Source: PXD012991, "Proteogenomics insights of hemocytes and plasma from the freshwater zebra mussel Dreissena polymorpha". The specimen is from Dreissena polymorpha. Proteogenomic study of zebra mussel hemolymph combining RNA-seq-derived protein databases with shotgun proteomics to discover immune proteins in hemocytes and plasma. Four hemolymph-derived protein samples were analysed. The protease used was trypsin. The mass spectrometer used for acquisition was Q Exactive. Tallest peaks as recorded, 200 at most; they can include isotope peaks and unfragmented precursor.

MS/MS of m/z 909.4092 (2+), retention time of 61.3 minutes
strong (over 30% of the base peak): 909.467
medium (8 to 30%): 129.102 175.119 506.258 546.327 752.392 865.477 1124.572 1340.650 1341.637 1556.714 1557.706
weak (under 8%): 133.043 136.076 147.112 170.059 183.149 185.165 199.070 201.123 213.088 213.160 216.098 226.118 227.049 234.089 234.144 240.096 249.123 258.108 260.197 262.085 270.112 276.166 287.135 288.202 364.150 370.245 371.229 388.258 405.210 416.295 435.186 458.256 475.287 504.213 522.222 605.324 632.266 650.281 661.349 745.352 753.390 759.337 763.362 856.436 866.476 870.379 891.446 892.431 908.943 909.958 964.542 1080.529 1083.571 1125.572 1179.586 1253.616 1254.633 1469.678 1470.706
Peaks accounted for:
y1	175.12
y2	276.17
y3	405.21
y4	506.26
y5	605.32
y6	752.39
y7	865.48
y8	964.54
y9	1124.57
y10	1253.62
y11	1340.65
y12	1469.68
y13	1556.71
b2	262.09
a2	234.09
int. VL-CO	185.17
int. VT	201.12
int. VL	213.16
immonium C(cam)	133.04
y6 M+1	753.39
y7 M+1	866.48
y9 M+1	1125.57
y13 M+1	1557.71
First choice: TC(+57.02)SESEC(+57.02)VLFVTETR, 99%
Modified residues: carbamidomethylation on C2 and carbamidomethylation on C7 | Formula: C74H120N20O29S2 | Calculated monoisotopic mass: 1816.7972 Da | Backbone bonds with an ion: 13 of 14 | Protein match: Golgi membrane protein 1 (DPMN_110006, A0A9D4KBS6) | Location: 140-154 | Organism: Dreissena polymorpha | Measured neutral mass: 1816.804 Da